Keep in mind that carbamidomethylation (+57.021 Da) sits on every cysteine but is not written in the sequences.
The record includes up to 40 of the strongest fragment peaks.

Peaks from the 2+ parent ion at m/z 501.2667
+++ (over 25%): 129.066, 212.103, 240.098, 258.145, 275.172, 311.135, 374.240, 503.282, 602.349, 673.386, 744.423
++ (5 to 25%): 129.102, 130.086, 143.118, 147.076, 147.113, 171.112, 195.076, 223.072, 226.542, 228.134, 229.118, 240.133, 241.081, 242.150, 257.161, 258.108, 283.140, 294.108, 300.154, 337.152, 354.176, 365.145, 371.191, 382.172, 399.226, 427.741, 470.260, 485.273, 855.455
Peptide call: EQAAVEVQK
Certainty: 0.99
Mods: none | Calculated monoisotopic mass: 1000.5189 Da | Precursor error: -0.1 ppm | Cleavages seen: 7 of 8 | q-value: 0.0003 | From protein: Iron-only hydrogenase system regulator (CBS1_09575, A0ABX5QU34) | Organism: Fervidobacterium changbaicum | Residues the ladder does not order: E1-Q2
Matched peaks: 129.102 -> y(1)-H2O, 130.086 -> y(1)-NH3, 143.118 -> int. AV-CO, 147.113 -> y(1), 171.112 -> int. AV, 228.134 -> int. VQ, 229.118 -> int. VE, 240.098 -> b(2)-H2O, 241.081 -> b(2)-NH3, 242.150 -> int. AAV, 257.161 -> y(2)-H2O, 258.108 -> b(2), 258.145 -> y(2)-NH3, 275.172 -> y(2), 300.154 -> int. AVE, 311.135 -> b(3)-H2O, 371.191 -> int. AAVE, 374.240 -> y(3), 382.172 -> b(4)-H2O, 399.226 -> int. AVEV, 427.741 -> y(8)-H2O 2+, 485.273 -> y(4)-H2O, 503.282 -> y(4), 602.349 -> y(5), 673.386 -> y(6), 744.423 -> y(7), 855.455 -> y(8)-NH3

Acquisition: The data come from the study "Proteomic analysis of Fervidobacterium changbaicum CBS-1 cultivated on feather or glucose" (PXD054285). The sample material stems from Fervidobacterium changbaicum. Sample conditions: strain: CBS-1; genome: CP026721. Proteins were subjected to digestion with trypsin. Acquisition was done on Orbitrap Exploris 480.